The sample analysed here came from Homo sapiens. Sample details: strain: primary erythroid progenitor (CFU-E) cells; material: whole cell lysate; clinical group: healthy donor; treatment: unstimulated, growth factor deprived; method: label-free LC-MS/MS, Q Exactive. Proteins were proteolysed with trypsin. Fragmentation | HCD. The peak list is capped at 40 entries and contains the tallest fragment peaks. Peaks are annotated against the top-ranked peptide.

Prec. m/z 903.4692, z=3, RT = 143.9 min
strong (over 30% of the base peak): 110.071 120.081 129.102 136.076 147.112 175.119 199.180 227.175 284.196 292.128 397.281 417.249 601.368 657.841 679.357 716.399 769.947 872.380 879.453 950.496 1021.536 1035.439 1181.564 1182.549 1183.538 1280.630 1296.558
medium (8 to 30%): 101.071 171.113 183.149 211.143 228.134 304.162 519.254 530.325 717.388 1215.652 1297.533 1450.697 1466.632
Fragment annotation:
175.119 → y1 +R
304.162 → y2 +E
417.249 → y3 +L
530.325 → y4 +I
601.368 → y5 +A
716.399 → y6 +D
879.453 → y7 +Y
950.496 → y8 +A
1021.536 → y9 +A
1181.564 → y10 +C[+57.0215]
1280.630 → y11 +V
292.128 → b2 +YQ
519.254 → b4 +NL
657.841 → b13^2+
101.071 → immonium Q
136.076 → immonium Y
Possible sequences:
1) YQNLKPIGSGAQGIVC[+57.0215]AAYDAILER via the M+1 peak (high, 90%)
Theoretical neutral mass: 2706.3799 Da
Observed mass: 2707.386 Da (M+1 peak)